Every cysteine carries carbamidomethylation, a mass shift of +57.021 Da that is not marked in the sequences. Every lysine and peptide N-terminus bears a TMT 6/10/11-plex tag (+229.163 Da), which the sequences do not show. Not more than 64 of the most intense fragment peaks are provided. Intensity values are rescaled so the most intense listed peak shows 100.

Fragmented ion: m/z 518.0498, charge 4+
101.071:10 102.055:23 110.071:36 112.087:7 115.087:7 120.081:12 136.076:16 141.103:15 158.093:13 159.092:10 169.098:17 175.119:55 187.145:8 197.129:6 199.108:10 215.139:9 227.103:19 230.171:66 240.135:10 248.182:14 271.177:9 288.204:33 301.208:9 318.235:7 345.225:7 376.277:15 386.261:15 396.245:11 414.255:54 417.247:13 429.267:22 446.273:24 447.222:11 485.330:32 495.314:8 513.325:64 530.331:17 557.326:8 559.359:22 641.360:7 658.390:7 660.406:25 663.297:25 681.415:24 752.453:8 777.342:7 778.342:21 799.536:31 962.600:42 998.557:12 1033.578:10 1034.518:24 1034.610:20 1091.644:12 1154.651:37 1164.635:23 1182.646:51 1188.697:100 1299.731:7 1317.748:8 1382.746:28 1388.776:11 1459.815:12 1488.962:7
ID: PSVPAAEPEYPKGIR
Confidence: 0.99
Other candidates: none found
Elemental formula: C89[13C]8H155N21[15N]2O26; Precursor error: -1.1 ppm; Intensity explained: 57%; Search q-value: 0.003; Protein match: Adenylate kinase 2, mitochondrial (AK2, P54819); Position in protein: 3-17; Taxon: Homo sapiens; Termini: one end was not made by the enzyme; Stretches of unproven order: P1-S2, P11-K12
Explained peaks:
- y(1), 175.119
- y(2), 288.204
- y(3), 345.225
- y(5), 799.536
- y(6), 962.600
- y(7), 1091.644
- y(8), 1188.697
- y(9), 1317.748
- y(10), 1388.776
- y(11), 1459.815
- b(2), 414.255
- b(3), 513.325
- b(5), 681.415
- b(6), 752.453
- y(1)-NH3, 158.093
- y(2)-NH3, 271.177
- y(9)-H2O, 1299.731
- b(2)-H2O, 396.245
- b(3)-H2O, 495.314
- a(2), 386.261
- a(3), 485.330
- internal PA-CO, 141.103
- internal PA, 169.098
- internal VP, 197.129
- internal EP-CO, 199.108
- internal EP, 227.103
- internal PAA, 240.135
- imm E, 102.055
- imm R-NH3, 112.087
- imm Y, 136.076
- cleaved tag, 230.171

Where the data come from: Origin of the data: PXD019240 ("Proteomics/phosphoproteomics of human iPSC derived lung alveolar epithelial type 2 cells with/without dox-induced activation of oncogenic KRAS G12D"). This one is from Homo sapiens. Experimental condition: strain: iPSC line with NKX2-1 GFP and SFTPC tdTomato reporters; material: iPSC-derived alveolar epithelial type 2 cells; genotype: doxycycline-inducible KRAS G12D in AAVS1; extract: whole proteome; tmt mix: doxycycline vs vehicle. The peptides result from digestion with trypsin. MS used: Q Exactive HF-X. The peak lists were processed by MaxQuant, which moves fragments of known charge to their 1+ m/z.